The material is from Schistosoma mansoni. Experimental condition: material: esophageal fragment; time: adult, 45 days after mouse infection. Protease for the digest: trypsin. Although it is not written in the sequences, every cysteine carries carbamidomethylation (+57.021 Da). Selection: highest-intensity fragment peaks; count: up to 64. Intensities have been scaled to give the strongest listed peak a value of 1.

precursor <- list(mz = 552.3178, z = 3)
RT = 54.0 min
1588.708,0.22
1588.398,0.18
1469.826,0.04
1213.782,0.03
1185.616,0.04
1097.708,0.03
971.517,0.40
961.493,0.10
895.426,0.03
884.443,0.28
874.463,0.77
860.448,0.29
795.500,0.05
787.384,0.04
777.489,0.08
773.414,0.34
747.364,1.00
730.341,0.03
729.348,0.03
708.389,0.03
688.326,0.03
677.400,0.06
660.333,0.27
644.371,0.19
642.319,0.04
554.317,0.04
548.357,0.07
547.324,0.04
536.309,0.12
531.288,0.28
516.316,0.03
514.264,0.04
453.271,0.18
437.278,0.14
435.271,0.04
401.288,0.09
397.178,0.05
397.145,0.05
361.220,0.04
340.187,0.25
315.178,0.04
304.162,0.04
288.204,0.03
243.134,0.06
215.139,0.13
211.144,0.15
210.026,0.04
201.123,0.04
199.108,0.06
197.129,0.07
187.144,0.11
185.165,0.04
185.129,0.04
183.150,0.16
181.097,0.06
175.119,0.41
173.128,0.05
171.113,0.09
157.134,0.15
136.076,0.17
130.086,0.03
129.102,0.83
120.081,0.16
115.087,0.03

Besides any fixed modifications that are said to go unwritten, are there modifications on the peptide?
No, there is none to report.

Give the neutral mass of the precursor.
M = (m/z − 1.00728) × 3 = 1653.932 Da.

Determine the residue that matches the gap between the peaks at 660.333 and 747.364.
For a gap of 87.031, the match is serine (S), with residue mass 87.032.

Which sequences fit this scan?
LKPLELTLSENLER
Confidence: 98%

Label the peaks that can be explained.
- 747.364: y6
- 175.119: y1
- 860.448: y7
- 531.288: y4
- 660.333: y5
- 340.187: internal PLE
- 453.271: internal PLEL
- 961.493: y8
- 777.489: b7-18
- 795.500: b7
- 554.317: b10-17^2
- 514.264: y4-17
- 1185.616: y10-18
- 304.162: y2
- 642.319: y5-18
- 729.348: y6-18
- 730.341: y6-17

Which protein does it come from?
VPS13C protein, putative (A0A5K4EB16), residues 3116 to 3129 (not unique: other genes encoding it, 2).

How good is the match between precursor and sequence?
Using the theoretical m/z of 552.3173, one obtains an error of +0.9 ppm.

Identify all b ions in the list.
b7.

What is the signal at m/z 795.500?
At m/z 795.500: b7, corresponding to the first 7 residues (LKPLELT), charge 1+.